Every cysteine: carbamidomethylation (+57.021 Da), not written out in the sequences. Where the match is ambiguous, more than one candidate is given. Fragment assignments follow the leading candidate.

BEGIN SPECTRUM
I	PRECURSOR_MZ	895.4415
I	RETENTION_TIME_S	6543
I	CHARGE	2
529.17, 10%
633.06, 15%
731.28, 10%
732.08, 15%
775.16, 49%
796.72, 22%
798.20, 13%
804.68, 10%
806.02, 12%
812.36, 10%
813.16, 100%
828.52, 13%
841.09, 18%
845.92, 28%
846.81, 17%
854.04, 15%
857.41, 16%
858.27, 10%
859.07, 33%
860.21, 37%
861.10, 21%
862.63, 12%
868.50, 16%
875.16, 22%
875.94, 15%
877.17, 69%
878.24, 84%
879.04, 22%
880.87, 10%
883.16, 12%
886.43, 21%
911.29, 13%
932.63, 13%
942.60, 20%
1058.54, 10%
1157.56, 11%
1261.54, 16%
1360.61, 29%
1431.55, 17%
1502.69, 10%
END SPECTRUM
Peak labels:
y5	529.17
y10	1058.54
y11	1157.56
b5	633.06
b6	732.08
b11	1261.54
b12	1360.61
b13	1431.55
b14	1502.69
y8-H2O	868.50
Peptide call: [+42.0106]-MDWSAVTAEDLVAALR [0.90]
Modified residues: acetylation on the N-terminus | Chemical formula: C78H124N20O26S | Explained intensity: 17% | Backbone bonds with an ion: 6 of 15 | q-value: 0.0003 | Residues the ladder does not order: M1-A5, T7-L11, L15-R16

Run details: Enzymatic digestion was performed using trypsin. Fragmentation mode: CID. Fragment masses are of low resolution, good to about 0.5 m/z.